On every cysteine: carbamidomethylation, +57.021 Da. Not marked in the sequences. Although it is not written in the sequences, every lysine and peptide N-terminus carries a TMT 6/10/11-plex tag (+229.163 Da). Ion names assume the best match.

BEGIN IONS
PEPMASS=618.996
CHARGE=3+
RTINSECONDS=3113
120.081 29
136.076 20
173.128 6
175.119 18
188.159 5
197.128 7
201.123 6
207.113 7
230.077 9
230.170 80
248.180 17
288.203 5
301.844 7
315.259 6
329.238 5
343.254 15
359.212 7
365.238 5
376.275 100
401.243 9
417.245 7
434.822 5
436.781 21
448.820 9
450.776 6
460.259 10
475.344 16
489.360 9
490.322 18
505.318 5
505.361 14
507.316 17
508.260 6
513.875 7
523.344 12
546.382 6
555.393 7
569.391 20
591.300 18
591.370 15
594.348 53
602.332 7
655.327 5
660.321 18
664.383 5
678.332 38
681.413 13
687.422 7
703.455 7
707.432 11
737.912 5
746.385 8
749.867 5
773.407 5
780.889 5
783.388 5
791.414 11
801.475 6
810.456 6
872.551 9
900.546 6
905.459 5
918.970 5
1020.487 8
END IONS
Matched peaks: 230.170 is intact tag, 359.212 is b1, 376.275 is y1, 460.259 is b2, 507.316 is y2, 591.300 is b3, 594.348 is y3, 660.321 is b4-H2O, 678.332 is b4, 707.432 is y4, 773.407 is b5-H2O, 791.414 is b5, 905.459 is b6, 1020.487 is b7
Peptide: ETMSINDQLSMK (0.99)
Calculated mass: 1853.9633 Da; Bonds covered: 11 of 11; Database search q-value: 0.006; Protein match: Paramyosin (A0A286QYA2); Measured neutral mass: 1853.966 Da; Cleavage: one end was not made by the enzyme

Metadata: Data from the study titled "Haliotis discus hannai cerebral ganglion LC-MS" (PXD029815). Sample: Haliotis discus hannai. The sample: run type: fraction series; material: cerebral ganglion; time of day: 00:00 (group D) and 12:00 (group L) mixed in TMT set. enzyme=trypsin. How were the spectra acquired? On LTQ FT, using HCD.